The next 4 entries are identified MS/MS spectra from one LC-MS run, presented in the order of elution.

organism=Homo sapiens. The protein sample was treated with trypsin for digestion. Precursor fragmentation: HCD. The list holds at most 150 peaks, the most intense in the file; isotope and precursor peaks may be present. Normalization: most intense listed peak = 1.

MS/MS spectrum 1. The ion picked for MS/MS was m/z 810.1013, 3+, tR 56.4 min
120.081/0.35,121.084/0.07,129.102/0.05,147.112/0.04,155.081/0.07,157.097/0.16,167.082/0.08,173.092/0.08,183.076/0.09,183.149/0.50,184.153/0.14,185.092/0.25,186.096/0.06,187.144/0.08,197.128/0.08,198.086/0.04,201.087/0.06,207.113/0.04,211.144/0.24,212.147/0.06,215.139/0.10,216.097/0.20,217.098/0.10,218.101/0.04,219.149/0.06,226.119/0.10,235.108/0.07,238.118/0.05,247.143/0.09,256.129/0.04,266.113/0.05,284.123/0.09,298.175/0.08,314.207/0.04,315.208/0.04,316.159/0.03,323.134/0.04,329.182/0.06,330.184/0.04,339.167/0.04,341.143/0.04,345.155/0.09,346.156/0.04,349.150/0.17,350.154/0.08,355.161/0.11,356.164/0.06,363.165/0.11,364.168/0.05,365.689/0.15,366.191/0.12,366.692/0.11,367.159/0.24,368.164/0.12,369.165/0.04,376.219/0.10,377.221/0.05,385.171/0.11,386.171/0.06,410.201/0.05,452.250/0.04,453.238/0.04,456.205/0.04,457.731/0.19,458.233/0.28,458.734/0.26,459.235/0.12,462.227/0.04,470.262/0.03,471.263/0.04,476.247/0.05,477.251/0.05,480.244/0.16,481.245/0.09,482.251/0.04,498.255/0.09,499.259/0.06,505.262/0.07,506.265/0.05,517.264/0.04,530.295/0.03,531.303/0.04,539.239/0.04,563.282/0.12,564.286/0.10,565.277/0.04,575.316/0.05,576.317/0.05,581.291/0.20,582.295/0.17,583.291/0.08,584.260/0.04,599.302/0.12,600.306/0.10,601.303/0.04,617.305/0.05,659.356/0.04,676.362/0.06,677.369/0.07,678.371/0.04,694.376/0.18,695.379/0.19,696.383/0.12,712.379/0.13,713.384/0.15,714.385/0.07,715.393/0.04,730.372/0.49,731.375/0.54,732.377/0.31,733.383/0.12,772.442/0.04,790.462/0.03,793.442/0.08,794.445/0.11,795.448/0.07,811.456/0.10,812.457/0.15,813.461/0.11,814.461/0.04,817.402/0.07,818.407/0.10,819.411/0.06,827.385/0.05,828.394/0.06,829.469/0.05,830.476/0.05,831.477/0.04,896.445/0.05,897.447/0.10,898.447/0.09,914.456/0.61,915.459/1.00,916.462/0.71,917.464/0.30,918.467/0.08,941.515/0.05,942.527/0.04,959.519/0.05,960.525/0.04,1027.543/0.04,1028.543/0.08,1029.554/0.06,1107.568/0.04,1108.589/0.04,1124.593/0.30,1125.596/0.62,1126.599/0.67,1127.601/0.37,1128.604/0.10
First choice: EATTLTIVFSQLPLPSPQETQK
Confidence: very strong
Precursor error: -3.1 ppm; Explained intensity: 24%; Order not shown by the fragments: E1-A2, T3-V8, F9-L12, P17-Q18, T20-Q21
Explained peaks: [(147.112, "y(1)"), (376.219, "y(3)"), (505.262, "y(4)"), (730.372, "y(6)"), (365.689, "y(6)^2"), (817.402, "y(7)"), (914.456, "y(8)"), (457.731, "y(8)^2"), (1027.543, "y(9)"), (1124.593, "y(10)"), (201.087, "b(2)"), (829.469, "b(8)"), (129.102, "y(1)-18"), (896.445, "y(8)-18"), (1107.568, "y(10)-17"), (183.076, "b(2)-18"), (284.123, "b(3)-18"), (385.171, "b(4)-18"), (498.255, "b(5)-18"), (599.302, "b(6)-18"), (173.092, "a(2)"), (298.175, "int. LPS"), (314.207, "int. TIV"), (329.182, "int. SQL"), (345.155, "int. FSQ-18"), (355.161, "int. PQE"), (363.165, "int. FSQ"), (410.201, "int. PSPQ"), (456.205, "int. PQET"), (476.247, "int. FSQL"), (120.081, "Imm-F"), (121.084, "Imm-F+i"), (346.156, "int. FSQ-18+i"), (356.164, "int. PQE+i"), (364.168, "int. FSQ+i"), (366.191, "y(6)^2+i"), (366.692, "y(6)^2+2i"), (377.221, "y(3)+i"), (386.171, "b(4)-18+i")]

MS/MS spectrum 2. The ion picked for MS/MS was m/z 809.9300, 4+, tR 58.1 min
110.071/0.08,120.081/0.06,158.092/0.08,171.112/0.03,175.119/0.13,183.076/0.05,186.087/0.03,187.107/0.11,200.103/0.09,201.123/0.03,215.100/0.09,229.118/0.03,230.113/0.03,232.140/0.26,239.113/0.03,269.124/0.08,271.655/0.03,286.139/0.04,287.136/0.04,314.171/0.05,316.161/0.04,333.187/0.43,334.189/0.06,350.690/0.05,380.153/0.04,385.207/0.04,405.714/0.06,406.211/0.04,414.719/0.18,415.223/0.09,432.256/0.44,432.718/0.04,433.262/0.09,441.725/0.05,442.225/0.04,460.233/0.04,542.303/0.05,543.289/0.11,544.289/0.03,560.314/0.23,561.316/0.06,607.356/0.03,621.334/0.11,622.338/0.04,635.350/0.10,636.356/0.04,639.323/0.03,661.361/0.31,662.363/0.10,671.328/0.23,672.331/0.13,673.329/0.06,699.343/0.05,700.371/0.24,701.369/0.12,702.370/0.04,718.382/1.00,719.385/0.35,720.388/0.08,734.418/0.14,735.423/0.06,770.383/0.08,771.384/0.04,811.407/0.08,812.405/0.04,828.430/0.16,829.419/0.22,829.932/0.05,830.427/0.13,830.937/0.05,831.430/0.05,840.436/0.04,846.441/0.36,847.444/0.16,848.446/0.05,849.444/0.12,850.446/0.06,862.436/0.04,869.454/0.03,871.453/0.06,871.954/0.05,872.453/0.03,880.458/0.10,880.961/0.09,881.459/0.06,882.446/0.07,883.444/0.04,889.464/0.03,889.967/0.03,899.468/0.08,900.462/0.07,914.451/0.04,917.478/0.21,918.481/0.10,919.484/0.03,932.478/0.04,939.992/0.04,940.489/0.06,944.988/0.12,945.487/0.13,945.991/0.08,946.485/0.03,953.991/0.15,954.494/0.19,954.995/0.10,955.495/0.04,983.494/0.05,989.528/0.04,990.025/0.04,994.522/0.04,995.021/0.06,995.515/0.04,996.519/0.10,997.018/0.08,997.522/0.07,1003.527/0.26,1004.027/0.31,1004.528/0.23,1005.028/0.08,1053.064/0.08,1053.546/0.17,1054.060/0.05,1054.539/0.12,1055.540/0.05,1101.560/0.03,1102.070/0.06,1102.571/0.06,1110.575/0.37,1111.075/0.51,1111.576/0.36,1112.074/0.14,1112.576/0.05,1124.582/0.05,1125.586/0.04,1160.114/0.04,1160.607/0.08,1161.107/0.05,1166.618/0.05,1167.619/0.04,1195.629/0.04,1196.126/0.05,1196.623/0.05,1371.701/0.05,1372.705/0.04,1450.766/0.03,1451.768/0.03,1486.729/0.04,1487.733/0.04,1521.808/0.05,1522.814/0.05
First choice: IDLGVHVDGFIANVAHTFVVDVAQGTQVTGR at M+1
Confidence: strong
Explained intensity: 79%; Order not shown by the fragments: I1-D2, L3-H6, G9-I11, A12-V14
Explained peaks: [(175.119, "y(1)"), (232.140, "y(2)"), (333.187, "y(3)"), (432.256, "y(4)"), (560.314, "y(5)"), (661.361, "y(6)"), (718.382, "y(7)"), (846.441, "y(8)"), (917.478, "y(9)"), (229.118, "b(2)"), (635.350, "b(6)"), (734.418, "b(7)"), (849.444, "b(8)"), (1166.618, "b(11)"), (1450.766, "b(14)"), (1521.808, "b(15)"), (829.932, "b(16)^2"), (880.458, "b(17)^2"), (953.991, "b(18)^2"), (1003.527, "b(19)^2"), (1053.064, "b(20)^2"), (1110.575, "b(21)^2"), (1160.114, "b(22)^2"), (1195.629, "b(23)^2"), (158.092, "y(1)-17"), (316.161, "y(3)-17"), (542.303, "y(5)-18"), (543.289, "y(5)-17"), (271.655, "y(5)-18^2"), (700.371, "y(7)-18"), (350.690, "y(7)-18^2"), (828.430, "y(8)-18"), (829.419, "y(8)-17"), (414.719, "y(8)-18^2"), (899.468, "y(9)-18"), (871.453, "b(17)-18^2"), (944.988, "b(18)-18^2"), (994.522, "b(19)-18^2"), (995.021, "b(19)-17^2"), (1101.560, "b(21)-18^2"), (1102.070, "b(21)-17^2"), (201.123, "a(2)"), (607.356, "a(6)"), (171.112, "int. LG"), (186.087, "int. AN"), (200.103, "int. AQ"), (230.113, "int. TQ"), (239.113, "int. HT"), (269.124, "int. QGT-18"), (286.139, "int. DLG"), (287.136, "int. QGT"), (314.171, "int. VVD"), (385.207, "int. DLGV"), (110.071, "Imm-H"), (120.081, "Imm-F"), (334.189, "y(3)+i"), (415.223, "y(8)-18^2+i"), (433.262, "y(4)+i"), (544.289, "y(5)-17+i"), (561.316, "y(5)+i"), (636.356, "b(6)+i"), (662.363, "y(6)+i"), (701.369, "y(7)-18+i"), (702.370, "y(7)-18+2i"), (719.385, "y(7)+i"), (720.388, "y(7)+2i"), (735.423, "b(7)+i"), (830.427, "b(16)^2+i"), (847.444, "y(8)+i"), (848.446, "y(8)+2i"), (850.446, "b(8)+i"), (871.954, "b(17)-18^2+i"), (872.453, "b(17)-18^2+2i"), (880.961, "b(17)^2+i"), (881.459, "b(17)^2+2i"), (918.481, "y(9)+i"), (919.484, "y(9)+2i"), (945.487, "b(18)-18^2+i"), (945.991, "b(18)-18^2+2i"), (946.485, "b(18)-18^2+3i"), (954.494, "b(18)^2+i"), (954.995, "b(18)^2+2i"), (955.495, "b(18)^2+3i"), (995.515, "b(19)-17^2+i"), (1004.027, "b(19)^2+i"), (1004.528, "b(19)^2+2i"), (1005.028, "b(19)^2+3i"), (1102.571, "b(21)-17^2+i"), (1111.075, "b(21)^2+i"), (1111.576, "b(21)^2+2i"), (1112.074, "b(21)^2+3i"), (1160.607, "b(22)^2+i"), (1161.107, "b(22)^2+2i"), (1167.619, "b(11)+i"), (1196.126, "b(23)^2+i"), (1196.623, "b(23)^2+2i"), (1451.768, "b(14)+i"), (1522.814, "b(15)+i")]

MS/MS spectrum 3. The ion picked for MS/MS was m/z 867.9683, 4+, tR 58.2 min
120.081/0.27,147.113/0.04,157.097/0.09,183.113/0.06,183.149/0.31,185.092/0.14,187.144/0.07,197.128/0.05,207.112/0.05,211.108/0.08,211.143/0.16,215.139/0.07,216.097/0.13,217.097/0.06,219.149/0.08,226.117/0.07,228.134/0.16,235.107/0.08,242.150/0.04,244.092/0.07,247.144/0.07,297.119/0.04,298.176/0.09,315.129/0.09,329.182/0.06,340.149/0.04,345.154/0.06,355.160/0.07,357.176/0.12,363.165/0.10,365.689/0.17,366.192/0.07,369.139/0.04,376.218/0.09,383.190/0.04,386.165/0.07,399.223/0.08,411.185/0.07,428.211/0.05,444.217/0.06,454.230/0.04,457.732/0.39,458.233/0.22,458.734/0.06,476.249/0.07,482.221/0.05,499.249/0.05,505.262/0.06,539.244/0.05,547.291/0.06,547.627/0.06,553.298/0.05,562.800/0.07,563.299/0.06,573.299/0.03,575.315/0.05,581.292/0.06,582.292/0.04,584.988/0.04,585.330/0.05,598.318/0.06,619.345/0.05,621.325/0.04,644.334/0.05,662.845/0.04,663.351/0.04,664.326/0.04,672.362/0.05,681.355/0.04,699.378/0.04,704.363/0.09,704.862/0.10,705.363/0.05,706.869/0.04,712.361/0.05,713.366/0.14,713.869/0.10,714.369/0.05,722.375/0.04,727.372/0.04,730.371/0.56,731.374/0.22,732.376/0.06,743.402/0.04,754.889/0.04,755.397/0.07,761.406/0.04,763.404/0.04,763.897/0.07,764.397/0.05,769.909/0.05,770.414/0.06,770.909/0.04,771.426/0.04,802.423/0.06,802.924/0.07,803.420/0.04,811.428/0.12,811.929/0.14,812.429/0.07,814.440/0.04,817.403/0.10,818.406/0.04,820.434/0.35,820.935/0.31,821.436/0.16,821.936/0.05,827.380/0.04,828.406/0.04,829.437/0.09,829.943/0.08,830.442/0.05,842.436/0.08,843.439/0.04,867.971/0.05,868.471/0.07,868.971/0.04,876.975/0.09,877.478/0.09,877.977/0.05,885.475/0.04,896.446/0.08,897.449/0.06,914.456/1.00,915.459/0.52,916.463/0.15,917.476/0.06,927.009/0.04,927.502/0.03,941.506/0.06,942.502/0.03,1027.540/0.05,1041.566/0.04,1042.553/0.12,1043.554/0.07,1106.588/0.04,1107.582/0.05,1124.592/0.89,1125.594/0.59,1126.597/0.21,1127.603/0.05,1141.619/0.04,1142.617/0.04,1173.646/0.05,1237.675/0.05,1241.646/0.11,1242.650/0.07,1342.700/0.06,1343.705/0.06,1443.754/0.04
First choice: LNEAAVTVSREATTLTIVFSQLPLPSPQETQK
Confidence: very strong
Precursor error: -2.0 ppm; Explained intensity: 80%; Order not shown by the fragments: L1-N2, T7-R10, E11-A12, L15-T16, I17-Q21, P27-Q28, T30-Q31
Explained peaks: [(147.113, "y(1)"), (376.218, "y(3)"), (505.262, "y(4)"), (730.371, "y(6)"), (365.689, "y(6)^2"), (817.403, "y(7)"), (914.456, "y(8)"), (457.732, "y(8)^2"), (1027.540, "y(9)"), (1124.592, "y(10)"), (562.800, "y(10)^2"), (1237.675, "y(11)"), (619.345, "y(11)^2"), (228.134, "b(2)"), (357.176, "b(3)"), (428.211, "b(4)"), (499.249, "b(5)"), (598.318, "b(6)"), (1041.566, "b(10)"), (1241.646, "b(12)"), (621.325, "b(12)^2"), (1342.700, "b(13)"), (722.375, "b(14)^2"), (829.437, "b(16)^2"), (712.361, "y(6)-18"), (896.446, "y(8)-18"), (1106.588, "y(10)-18"), (1141.619, "y(21)-17^2"), (211.108, "b(2)-17"), (340.149, "b(3)-17"), (411.185, "b(4)-17"), (482.221, "b(5)-17"), (581.292, "b(6)-17"), (681.355, "b(7)-18"), (662.845, "b(13)-18^2"), (713.366, "b(14)-18^2"), (769.909, "b(15)-18^2"), (820.434, "b(16)-18^2"), (876.975, "b(17)-18^2"), (927.009, "b(18)-17^2"), (329.182, "a(3)"), (867.971, "precursor^4"), (157.097, "int. PS-28"), (183.149, "int. LP-28"), (185.092, "int. PS"), (187.144, "int. TL-28"), (197.128, "int. TL-18"), (207.112, "int. FS-28"), (211.143, "int. LP"), (215.139, "int. TL"), (216.097, "int. SQ"), (217.097, "int. FS-18"), (219.149, "int. VF-28"), (226.117, "int. PQ"), (235.107, "int. FS"), (242.150, "int. QL"), (244.092, "int. NE"), (247.144, "int. VF"), (297.119, "int. NEA-18"), (298.176, "int. LPS"), (315.129, "int. NEA"), (345.154, "int. FSQ-18"), (355.160, "int. PQE"), (363.165, "int. FSQ"), (386.165, "int. NEAA"), (444.217, "int. SREA"), (458.233, "int. REAT"), (476.249, "int. FSQL"), (539.244, "int. PSPQE"), (120.081, "Imm-F"), (366.192, "y(6)^2+i"), (563.299, "y(10)^2+i"), (582.292, "b(6)-17+i"), (663.351, "b(13)-18^2+i"), (713.869, "b(14)-18^2+i"), (714.369, "b(14)-18^2+2i"), (731.374, "y(6)+i"), (732.376, "y(6)+2i"), (770.414, "b(15)-18^2+i"), (770.909, "b(15)-18^2+2i"), (818.406, "y(7)+i"), (820.935, "b(16)-18^2+i"), (821.436, "b(16)-18^2+2i"), (821.936, "b(16)-18^2+3i"), (829.943, "b(16)^2+i"), (830.442, "b(16)^2+2i"), (877.478, "b(17)-18^2+i"), (877.977, "b(17)-18^2+2i"), (897.449, "y(8)-18+i"), (915.459, "y(8)+i"), (916.463, "y(8)+2i"), (927.502, "b(18)-17^2+i"), (1107.582, "y(10)-18+i"), (1125.594, "y(10)+i"), (1126.597, "y(10)+2i"), (1127.603, "y(10)+3i"), (1242.650, "b(12)+i"), (1343.705, "b(13)+i")]

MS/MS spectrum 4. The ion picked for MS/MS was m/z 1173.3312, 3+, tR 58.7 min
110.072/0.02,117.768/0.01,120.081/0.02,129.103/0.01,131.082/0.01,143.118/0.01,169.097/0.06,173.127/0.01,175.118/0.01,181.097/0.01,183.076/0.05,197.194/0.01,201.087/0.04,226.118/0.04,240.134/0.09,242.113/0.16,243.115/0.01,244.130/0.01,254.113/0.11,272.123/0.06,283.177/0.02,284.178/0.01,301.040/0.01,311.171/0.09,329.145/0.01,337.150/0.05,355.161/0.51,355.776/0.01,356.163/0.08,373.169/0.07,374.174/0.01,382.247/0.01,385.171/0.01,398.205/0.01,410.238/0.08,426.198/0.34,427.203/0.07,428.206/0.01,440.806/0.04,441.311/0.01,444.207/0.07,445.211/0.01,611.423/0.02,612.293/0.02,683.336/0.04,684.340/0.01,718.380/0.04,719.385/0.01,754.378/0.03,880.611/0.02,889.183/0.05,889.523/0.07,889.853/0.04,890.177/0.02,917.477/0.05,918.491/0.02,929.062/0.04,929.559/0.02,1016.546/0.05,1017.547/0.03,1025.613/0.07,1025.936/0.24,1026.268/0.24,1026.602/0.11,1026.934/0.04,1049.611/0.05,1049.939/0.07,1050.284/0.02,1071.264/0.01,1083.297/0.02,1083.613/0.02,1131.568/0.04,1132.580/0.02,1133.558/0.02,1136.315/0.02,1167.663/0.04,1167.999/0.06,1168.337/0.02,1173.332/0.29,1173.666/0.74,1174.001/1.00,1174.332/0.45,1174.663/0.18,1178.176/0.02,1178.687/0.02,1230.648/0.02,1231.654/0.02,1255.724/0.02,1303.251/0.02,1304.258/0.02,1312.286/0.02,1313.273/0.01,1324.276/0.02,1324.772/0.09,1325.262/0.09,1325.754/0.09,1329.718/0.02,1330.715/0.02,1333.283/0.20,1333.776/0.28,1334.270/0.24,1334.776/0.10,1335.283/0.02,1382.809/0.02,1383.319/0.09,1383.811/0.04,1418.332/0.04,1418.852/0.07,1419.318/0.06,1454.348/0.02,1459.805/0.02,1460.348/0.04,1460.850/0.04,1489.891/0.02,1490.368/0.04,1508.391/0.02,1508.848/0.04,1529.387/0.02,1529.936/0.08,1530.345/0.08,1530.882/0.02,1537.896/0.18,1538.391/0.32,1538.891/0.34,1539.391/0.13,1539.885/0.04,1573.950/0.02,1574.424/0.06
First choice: [Acetyl]-ASATAPAAAVPTLASPLEQLRHLAEELRLLLPR
Confidence: strong
Precursor error: -1.8 ppm; Explained intensity: 70%; Order not shown by the fragments: A1-S2, P6-A7, P11-E18, Q19-E26, L27-R28, L29-P32
Explained peaks: [(175.118, "y(1)"), (611.423, "y(5)"), (880.611, "y(7)"), (440.806, "y(7)^2"), (929.062, "y(15)^2"), (1333.283, "y(23)^2"), (1382.809, "y(24)^2"), (1418.332, "y(25)^2"), (1537.896, "y(28)^2"), (201.087, "b(2)"), (272.123, "b(3)"), (373.169, "b(4)"), (444.207, "b(5)"), (612.293, "b(7)"), (683.336, "b(8)"), (754.378, "b(9)"), (1324.276, "y(23)-18^2"), (1324.772, "y(23)-17^2"), (1529.387, "y(28)-17^2"), (183.076, "b(2)-18"), (254.113, "b(3)-18"), (355.161, "b(4)-18"), (426.198, "b(5)-18"), (244.130, "a(3)"), (1167.663, "precursor-17^3"), (1173.332, "precursor^3"), (169.097, "int. AP"), (240.134, "int. APA"), (311.171, "int. APAA"), (410.238, "int. PAAAV"), (110.072, "Imm-H"), (356.163, "b(4)-18+i"), (374.174, "b(4)+i"), (427.203, "b(5)-18+i"), (428.206, "b(5)-18+2i"), (441.311, "y(7)^2+i"), (445.211, "b(5)+i"), (684.340, "b(8)+i"), (929.559, "y(15)^2+i"), (1167.999, "precursor-17^3+i"), (1168.337, "precursor-17^3+2i"), (1173.666, "precursor^3+i"), (1174.001, "precursor^3+2i"), (1174.332, "precursor^3+3i"), (1325.262, "y(23)-17^2+i"), (1325.754, "y(23)-17^2+2i"), (1333.776, "y(23)^2+i"), (1334.270, "y(23)^2+2i"), (1334.776, "y(23)^2+3i"), (1538.391, "y(28)^2+i"), (1538.891, "y(28)^2+2i"), (1539.391, "y(28)^2+3i")]